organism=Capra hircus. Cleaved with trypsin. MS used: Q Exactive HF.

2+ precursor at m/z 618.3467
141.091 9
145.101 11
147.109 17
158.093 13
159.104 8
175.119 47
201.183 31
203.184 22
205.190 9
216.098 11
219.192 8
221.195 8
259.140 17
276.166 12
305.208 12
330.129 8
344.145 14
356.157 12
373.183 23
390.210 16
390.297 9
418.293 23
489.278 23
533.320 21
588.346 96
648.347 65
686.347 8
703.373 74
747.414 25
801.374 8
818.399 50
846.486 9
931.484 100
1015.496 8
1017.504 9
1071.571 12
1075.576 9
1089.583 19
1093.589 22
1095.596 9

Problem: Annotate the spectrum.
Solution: 588.346 y5+; 703.373 y6+; 648.347 b3+; 818.399 y7+; 175.119 y1+; 747.414 b4+; 489.278 y4+; 373.183 y3-NH3+; 418.293 b1+; 533.320 b2+; 259.140 y2-NH3+; 390.210 y3+; 158.093 y1-NH3+; 276.166 y2+; 216.098 internal-NT; 846.486 b5+; 390.297 a1+; 330.129 internal-DDV; 686.347 y6-NH3+; 801.374 y7-NH3+

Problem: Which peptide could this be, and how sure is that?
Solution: (itraq8)-IDDVVNTR
Confidence in the match: high

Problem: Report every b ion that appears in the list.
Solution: b1, b2, b3, b4 and b5.

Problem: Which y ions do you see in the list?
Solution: y1, y2, y3, y4, y5, y6 and y7.

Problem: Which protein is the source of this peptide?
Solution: T-complex protein 1 subunit delta (A0A8C2NZ86), residues 525 to 532; the same sequence is also encoded elsewhere (other genes: 1).

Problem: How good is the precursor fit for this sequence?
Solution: m/z calculated: 618.3485. Resulting error: -2.9 ppm.